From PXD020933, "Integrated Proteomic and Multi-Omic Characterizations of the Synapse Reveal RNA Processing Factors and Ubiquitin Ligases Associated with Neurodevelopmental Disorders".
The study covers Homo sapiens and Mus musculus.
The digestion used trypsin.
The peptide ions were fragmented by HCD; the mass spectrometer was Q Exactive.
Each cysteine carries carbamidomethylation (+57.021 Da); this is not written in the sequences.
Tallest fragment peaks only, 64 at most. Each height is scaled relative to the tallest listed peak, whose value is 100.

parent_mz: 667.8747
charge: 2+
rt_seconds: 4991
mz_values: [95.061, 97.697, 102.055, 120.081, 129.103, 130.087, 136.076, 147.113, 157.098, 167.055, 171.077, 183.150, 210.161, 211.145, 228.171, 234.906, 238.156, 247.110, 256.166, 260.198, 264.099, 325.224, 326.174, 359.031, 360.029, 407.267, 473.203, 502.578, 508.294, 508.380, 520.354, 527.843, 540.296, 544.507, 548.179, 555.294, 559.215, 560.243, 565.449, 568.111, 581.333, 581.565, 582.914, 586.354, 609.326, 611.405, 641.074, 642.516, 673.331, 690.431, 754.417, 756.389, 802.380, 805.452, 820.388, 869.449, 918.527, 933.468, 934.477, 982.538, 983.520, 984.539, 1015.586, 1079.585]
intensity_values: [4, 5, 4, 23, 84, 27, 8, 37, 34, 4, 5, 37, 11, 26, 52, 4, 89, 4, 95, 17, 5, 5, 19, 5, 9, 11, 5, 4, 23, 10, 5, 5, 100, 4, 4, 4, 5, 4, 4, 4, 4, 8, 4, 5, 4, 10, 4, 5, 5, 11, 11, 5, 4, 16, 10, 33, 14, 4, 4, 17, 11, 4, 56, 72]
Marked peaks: y1 +K at 147.113; y2 +L at 260.198; y3 +F at 407.267; y4 +L at 520.354; y6 +M(ox)S at 754.417; y7 +D at 869.449; y8 +L at 982.538; y9 +P at 1079.585; y9++ at 540.296; b1 +(fo)-K at 157.098; b2 +V at 256.166; b5 +PLD at 581.333; y1-NH3 at 130.087; y7-CH4SO at 805.452; y8-CH4SO at 918.527; y9-CH4SO at 1015.586; y9-CH4SO++ at 508.294; b2-H2O at 238.156; a1 at 129.103; a2 at 228.171; a3 at 325.224; int(PL-CO) at 183.150; int(PL) at 211.145; int(PLD) at 326.174; int(PLDM(ox)S) at 560.243; imm F at 120.081
Call: (fo)-KVPLDM(ox)SLFLK (prob. 0.50); alternatively K(fo)VPLDM(ox)SLFLK (prob. 0.35)